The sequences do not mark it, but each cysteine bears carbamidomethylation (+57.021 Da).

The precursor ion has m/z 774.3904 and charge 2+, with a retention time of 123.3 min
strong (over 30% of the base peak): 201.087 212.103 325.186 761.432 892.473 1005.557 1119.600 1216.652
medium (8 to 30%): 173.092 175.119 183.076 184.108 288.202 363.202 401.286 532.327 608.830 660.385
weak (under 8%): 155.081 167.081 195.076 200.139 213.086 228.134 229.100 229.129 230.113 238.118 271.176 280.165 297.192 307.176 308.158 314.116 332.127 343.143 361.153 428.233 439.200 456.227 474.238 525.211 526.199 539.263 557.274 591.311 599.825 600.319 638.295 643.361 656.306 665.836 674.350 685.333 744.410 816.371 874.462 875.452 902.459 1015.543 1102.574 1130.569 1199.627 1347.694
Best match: EAMPNLMTQMLLR, near certain, 99%
Elemental formula: C65H114N18O19S3
Precursor error: -0.5 ppm
Matched intensity: 91%
Backbone bonds with an ion: 11 of 12
Protein match: Pyruvate carboxylase (pyc, Q5LU87)
Residues: 602-614
Protein's organism: Ruegeria pomeroyi
Ions assigned: {"a2": 173.092, "y1": 175.119, "b2-H2O": 183.076, "internal-PN-CO": 184.108, "internal-NL-CO": 200.139, "b2": 201.087, "internal-PN": 212.103, "internal-NL": 228.134, "internal-MP": 229.100, "internal-TQ": 230.113, "y2-NH3": 271.176, "y2": 288.202, "b3-H2O": 314.116, "internal-PNL": 325.186, "b3": 332.127, "internal-MPN": 343.143, "internal-MTQ": 361.153, "y3": 401.286, "internal-MPNL": 456.227, "internal-LMTQ": 474.238, "b5-H2O": 525.211, "b5-NH3": 526.199, "y4": 532.327, "internal-PNLMT": 557.274, "y10-H2O++": 599.825, "y10-NH3++": 600.319, "y10++": 608.830, "b6-H2O": 638.295, "y5-NH3": 643.361, "b6": 656.306, "y5": 660.385, "y11-NH3++": 665.836, "y11++": 674.350, "internal-PNLMTQ": 685.333, "y6-NH3": 744.410, "y6": 761.432, "y7-H2O": 874.462, "y7-NH3": 875.452, "y7": 892.473, "y8": 1005.557, "y9-NH3": 1102.574, "y9": 1119.600, "y10-NH3": 1199.627, "y10": 1216.652, "y11": 1347.694}

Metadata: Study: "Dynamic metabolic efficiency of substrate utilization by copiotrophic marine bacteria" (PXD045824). The study's record names Alteromonas macleodii and Ruegeria pomeroyi DSS-3. Recorded for this sample: strain: DSS-3; material: cells; medium: glucose + acetate. The sample was digested using trypsin. Measurements were performed with Orbitrap Fusion as the instrument.